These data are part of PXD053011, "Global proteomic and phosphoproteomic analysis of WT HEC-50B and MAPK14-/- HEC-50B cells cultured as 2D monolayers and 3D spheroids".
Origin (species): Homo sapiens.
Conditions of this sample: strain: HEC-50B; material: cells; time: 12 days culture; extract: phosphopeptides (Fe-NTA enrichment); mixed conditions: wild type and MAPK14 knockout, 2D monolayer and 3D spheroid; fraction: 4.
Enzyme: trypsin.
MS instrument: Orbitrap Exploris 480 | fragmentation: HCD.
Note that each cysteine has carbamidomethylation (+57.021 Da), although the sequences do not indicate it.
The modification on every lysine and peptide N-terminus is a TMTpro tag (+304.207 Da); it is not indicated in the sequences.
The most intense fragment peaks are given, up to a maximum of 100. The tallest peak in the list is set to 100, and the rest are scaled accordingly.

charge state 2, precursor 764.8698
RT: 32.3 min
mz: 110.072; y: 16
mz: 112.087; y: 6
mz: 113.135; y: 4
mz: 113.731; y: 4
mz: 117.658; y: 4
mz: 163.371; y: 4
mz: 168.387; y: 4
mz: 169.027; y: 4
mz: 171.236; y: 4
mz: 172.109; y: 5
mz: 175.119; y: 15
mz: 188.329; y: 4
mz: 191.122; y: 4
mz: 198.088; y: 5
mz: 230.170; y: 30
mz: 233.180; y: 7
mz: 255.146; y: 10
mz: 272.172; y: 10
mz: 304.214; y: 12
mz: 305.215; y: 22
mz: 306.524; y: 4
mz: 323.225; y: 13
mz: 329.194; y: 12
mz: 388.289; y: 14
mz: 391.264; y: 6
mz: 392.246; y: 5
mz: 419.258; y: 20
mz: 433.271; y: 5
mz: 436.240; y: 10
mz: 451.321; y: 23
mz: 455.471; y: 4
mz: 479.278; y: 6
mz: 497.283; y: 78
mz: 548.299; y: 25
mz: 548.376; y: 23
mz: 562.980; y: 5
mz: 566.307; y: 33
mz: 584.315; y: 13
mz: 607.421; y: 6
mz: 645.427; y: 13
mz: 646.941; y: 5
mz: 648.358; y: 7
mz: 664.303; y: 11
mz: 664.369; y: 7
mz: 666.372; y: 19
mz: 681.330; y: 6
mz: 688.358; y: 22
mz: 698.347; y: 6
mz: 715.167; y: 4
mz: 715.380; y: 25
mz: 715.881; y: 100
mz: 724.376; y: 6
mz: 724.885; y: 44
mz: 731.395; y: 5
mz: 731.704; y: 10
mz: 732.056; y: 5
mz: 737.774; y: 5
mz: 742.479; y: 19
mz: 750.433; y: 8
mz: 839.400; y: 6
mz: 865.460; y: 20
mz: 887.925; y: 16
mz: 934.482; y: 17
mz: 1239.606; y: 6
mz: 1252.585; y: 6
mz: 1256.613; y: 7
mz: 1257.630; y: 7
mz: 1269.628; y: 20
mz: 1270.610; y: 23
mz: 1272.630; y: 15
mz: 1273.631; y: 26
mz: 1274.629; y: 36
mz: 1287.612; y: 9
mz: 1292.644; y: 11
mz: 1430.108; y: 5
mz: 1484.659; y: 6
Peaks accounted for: 715.88 is p-H3PO4++, 497.28 is y5, 566.31 is b3, 548.30 is b3-H2O, 305.22 is whole tag, 865.46 is b6, 934.48 is b7-H3PO4, 175.12 is y1, 329.19 is y3, 255.15 is y2-NH3, 272.17 is y2, 750.43 is b5, 112.09 is immonium R-NH3, 681.33 is y7-H3PO4, 479.28 is b2, 392.25 is b1
Best hit: SSSALDS(+79.97)PAGPR
Confidence: confident
PTMs: phosphorylation on S7
Formula: C54[13C]7H103N16[15N]2O25P
Matched intensity: 36%
Bonds covered: 9 of 11
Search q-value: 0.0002
From protein: Centrosomal protein of 131 kDa (CEP131, Q9UPN4)
Organism: Homo sapiens
Observed mass: 1527.725 Da
Order not shown by the fragments: A4-L5, P8-A9